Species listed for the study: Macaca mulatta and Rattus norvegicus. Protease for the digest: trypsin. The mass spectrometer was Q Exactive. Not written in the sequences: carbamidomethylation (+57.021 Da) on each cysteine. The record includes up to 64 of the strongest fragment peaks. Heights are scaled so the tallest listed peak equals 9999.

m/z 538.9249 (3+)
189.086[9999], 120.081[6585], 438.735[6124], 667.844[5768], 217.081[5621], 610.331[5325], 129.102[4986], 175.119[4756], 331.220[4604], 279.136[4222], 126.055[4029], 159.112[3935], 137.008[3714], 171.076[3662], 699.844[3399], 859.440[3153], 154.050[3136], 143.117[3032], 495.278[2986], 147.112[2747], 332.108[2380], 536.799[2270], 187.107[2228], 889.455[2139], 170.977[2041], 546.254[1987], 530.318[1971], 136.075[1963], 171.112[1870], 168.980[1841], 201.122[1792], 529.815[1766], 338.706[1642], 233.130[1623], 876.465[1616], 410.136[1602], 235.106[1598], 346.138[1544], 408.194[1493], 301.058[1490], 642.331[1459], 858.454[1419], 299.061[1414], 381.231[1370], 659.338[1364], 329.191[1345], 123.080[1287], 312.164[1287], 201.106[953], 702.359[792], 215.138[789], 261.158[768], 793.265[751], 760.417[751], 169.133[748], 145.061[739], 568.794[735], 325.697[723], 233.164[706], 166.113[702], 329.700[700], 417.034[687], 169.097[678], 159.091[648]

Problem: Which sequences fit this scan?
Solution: SEDFM(ox)LPAYVDRR
Match probability: 99%
Next best: none

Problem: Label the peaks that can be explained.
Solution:
m/z 120.081: imm(F)
m/z 136.075: imm(Y)
m/z 166.113: y2++
m/z 175.119: y1
m/z 189.086: a2
m/z 217.081: b2
m/z 331.220: y2
m/z 332.108: b3
m/z 408.194: int(FM(ox)L)
m/z 410.136: int(DFM(ox))
m/z 438.735: y7++
m/z 495.278: y8++
m/z 536.799: y9-CH4SO++
m/z 546.254: int(PAYVD)
m/z 568.794: y9++
m/z 610.331: y10-CH4SO++
m/z 642.331: y10++
m/z 667.844: y11-CH4SO++
m/z 699.844: y11++
m/z 702.359: int(PAYVDR)
m/z 858.454: y7-H2O
m/z 859.440: y7-NH3
m/z 876.465: y7

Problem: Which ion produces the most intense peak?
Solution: Assignment for m/z 189.086: a2, i.e. the first 2 residues (SE), charge 1+, minus CO.

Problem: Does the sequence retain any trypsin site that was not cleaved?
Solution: No cut occurred after R12, so the count is 1.

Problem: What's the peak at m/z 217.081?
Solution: The peak at m/z 217.081 is assigned to b2, which represents the first 2 residues (SE), charge 1+.

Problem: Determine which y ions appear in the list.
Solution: y1, y2, y7, y8, y9, y10 and y11.